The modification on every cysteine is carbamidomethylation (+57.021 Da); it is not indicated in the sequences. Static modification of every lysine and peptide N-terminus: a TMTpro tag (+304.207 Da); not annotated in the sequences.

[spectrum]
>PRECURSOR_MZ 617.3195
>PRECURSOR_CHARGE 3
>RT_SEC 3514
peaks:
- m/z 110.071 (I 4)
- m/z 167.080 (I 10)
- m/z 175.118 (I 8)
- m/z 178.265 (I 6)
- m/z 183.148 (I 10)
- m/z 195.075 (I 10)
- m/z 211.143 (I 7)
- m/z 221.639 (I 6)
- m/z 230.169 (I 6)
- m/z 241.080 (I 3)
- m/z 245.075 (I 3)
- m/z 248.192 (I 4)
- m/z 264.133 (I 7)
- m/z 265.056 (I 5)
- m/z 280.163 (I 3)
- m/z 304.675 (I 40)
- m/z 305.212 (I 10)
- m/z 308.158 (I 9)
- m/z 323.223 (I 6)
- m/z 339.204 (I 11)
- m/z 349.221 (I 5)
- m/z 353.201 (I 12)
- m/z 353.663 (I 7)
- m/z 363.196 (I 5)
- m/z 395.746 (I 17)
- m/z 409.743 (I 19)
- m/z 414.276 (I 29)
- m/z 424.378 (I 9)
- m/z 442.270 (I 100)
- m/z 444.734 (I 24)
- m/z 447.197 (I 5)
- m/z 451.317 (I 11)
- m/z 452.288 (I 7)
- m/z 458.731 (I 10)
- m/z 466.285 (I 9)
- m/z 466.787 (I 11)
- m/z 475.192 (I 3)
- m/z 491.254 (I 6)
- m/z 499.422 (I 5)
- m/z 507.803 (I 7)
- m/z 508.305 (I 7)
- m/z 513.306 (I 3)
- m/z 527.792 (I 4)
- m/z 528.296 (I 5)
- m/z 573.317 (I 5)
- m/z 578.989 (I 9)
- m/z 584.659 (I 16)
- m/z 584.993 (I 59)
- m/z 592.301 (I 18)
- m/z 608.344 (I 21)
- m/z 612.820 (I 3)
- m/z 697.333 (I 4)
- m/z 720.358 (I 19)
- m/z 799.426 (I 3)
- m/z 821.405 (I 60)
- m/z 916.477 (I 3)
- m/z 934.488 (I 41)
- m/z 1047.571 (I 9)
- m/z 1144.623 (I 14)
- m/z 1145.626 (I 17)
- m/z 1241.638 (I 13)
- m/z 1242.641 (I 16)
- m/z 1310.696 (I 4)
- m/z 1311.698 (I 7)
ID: HPS(ph)PLLTQTQTSR
Certainty: 99%
Modified residues: phosphorylation on S3
Elemental formula: C70[13C]7H130N21[15N]2O27P
Monoisotopic mass: 1848.9420 Da
Intensity explained: 64%
Bond coverage: 10 of 12
Observed mass: 1848.937 Da
Order not fixed by the main ion series: P2-S3, T11-S12
Annotated peaks: immonium H at 110.071; y1 at 175.118; PL-CO internal at 183.148; PL internal at 211.143; b1(2+) at 221.639; PS(ph) internal at 265.056; b3-H3PO4(2+) at 304.675; cleaved tag at 305.212; b4-H3PO4(2+) at 353.201; b3(2+) at 353.663; y3 at 363.196; b5-H3PO4(2+) at 409.743; a1 at 414.276; b1 at 442.270; b5(2+) at 458.731; b6-H3PO4(2+) at 466.285; b6-H3PO4(2+) isotope at 466.787; PS(ph)PL internal at 475.192; y4 at 491.254; p-H3PO4(3+) at 584.659; y5 at 592.301; b3-H3PO4 at 608.344; y6 at 720.358; y7 at 821.405; y8-H2O at 916.477; y8 at 934.488; y9 at 1047.571; y10 at 1144.623; y10 isotope at 1145.626; y12-H3PO4 at 1310.696; y12-H3PO4 isotope at 1311.698

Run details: Conditions of this sample: fraction: 1. The digestion used trypsin. Fragmentation mode: HCD.